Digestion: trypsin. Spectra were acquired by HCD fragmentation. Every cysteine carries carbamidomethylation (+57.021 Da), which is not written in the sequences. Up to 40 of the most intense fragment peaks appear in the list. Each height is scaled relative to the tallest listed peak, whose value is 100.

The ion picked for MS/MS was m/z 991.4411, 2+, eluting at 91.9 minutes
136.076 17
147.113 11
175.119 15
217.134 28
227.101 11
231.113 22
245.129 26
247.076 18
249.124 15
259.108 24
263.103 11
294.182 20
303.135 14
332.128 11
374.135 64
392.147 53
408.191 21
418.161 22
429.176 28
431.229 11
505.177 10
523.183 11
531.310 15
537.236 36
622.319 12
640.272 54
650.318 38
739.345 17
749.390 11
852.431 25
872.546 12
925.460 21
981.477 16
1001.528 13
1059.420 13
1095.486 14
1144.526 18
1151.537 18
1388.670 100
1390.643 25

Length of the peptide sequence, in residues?
16 residues.

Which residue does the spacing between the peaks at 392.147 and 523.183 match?
Gap of 131.036 observed, consistent with residue mass 131.040 for methionine (M).

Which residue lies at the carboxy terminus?
K, lysine.

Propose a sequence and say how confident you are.
EFDMAPFYELVCADFK (confidence 99%)

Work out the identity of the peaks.
1388.670  y11
374.135  b3-H2O
640.272  y5
392.147  b3
650.318  internal-PFYEL
537.236  internal-PFYE
217.134  internal-PF-CO
245.129  internal-PF
852.431  y7
259.108  b2-H2O
408.191  internal-PFY
294.182  y2
1144.526  y9
247.076  internal-DM
739.345  y6
136.076  Y immonium
981.477  y8
249.124  a2
147.113  y1
523.183  b4
263.103  internal-FD
749.390  internal-PFYELV
505.177  b4-H2O

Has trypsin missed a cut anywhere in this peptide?
Missed cleavages: none.

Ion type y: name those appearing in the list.
y1, y2, y5, y6, y7, y8, y9 and y11.

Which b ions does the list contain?
b3 and b4.

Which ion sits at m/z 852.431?
m/z 852.431 is assigned as y7, that is, the last 7 residues (LVCADFK), charge 1+.